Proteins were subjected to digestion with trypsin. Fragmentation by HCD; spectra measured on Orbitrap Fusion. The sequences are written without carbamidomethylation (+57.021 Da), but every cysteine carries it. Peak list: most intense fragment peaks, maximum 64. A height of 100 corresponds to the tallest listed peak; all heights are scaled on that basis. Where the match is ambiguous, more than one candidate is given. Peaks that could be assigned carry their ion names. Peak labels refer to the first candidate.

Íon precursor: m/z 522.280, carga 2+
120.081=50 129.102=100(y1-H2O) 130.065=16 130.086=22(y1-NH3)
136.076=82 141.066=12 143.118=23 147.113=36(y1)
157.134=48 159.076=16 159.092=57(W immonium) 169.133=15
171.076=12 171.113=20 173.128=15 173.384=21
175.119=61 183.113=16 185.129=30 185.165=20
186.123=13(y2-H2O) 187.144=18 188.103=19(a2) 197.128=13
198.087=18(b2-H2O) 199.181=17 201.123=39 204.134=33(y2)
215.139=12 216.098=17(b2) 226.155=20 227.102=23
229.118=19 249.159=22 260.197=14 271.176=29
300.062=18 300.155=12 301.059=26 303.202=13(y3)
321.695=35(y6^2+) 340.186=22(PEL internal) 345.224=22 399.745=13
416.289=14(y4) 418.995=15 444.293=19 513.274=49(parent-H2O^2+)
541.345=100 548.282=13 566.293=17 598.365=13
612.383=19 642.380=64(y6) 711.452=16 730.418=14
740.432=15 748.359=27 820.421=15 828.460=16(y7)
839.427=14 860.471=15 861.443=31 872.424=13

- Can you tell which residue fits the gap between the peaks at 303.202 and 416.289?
  The spacing comes out at 113.087. That corresponds to leucine or isoleucine (L/I), residue mass 113.084.

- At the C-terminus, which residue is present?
  K, lysine.

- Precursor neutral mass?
  Taking the proton mass 1.00728 off the m/z and then multiplying by 2 gives 1042.545 Da.

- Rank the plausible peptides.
  QSWPELVGK (confidence 99%)
Probably co-isolated: GEPKPELSLAPVAVR (3+), giving 175.119 (y1), 345.224 (y3), 444.293 (y4), 541.345 (y5), 612.383 (y6)